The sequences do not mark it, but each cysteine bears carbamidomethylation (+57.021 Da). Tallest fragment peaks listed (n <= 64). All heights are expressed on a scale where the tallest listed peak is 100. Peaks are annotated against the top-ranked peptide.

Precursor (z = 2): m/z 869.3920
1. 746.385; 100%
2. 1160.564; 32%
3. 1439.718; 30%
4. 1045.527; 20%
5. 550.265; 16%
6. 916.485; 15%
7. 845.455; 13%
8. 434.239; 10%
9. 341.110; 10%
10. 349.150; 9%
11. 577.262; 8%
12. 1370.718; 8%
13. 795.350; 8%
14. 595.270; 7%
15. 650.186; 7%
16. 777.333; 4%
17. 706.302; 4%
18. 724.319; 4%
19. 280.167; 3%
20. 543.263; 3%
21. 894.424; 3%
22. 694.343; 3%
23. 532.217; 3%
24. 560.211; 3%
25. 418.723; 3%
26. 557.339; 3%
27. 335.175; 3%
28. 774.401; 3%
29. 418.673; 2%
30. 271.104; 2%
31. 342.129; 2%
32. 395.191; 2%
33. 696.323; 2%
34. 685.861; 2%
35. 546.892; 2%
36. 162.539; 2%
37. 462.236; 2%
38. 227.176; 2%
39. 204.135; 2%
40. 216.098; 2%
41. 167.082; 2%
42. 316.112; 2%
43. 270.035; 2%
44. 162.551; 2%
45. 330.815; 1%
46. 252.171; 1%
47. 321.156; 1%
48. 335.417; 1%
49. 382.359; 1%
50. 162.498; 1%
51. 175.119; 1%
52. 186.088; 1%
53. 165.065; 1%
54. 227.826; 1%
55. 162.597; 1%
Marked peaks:
ion	m/z
y2 +GK	204.135
y3 +M	335.175
y5 +SQ	550.265
y7 +PV	746.385
y8 +V	845.455
y9 +A	916.485
y10 +E	1045.527
y11 +D	1160.564
y13 +PI	1370.718
y13(2+)	685.861
y14-H3PO4	1439.718
b5-H2O	560.211
b6-H3PO4	595.270
b7-H3PO4	724.319
b8-H3PO4	795.350
b9-H3PO4	894.424
internal SQ	216.098
internal DEA	316.112
internal PVSQM	543.263
Peptide candidates:
#1 EAS(ph)PIDEAVPVSQMGK: almost certain, 99%
Molecular formula: C70H117N18O29PS; Precursor mass error: +0.1 ppm; Bond coverage: 9 of 15; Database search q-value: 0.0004; Order not shown by the fragments: E1-S3, P4-I5, P10-V11, S12-Q13, G15-K16

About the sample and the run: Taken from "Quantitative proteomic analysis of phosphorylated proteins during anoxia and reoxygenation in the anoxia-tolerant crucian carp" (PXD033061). Origin (species): Carassius carassius. The sample: material: brain; extract: phosphopeptides (TiO2 enrichment). Enzyme used for proteolysis: trypsin. The mass spectrometer used for acquisition was Q Exactive.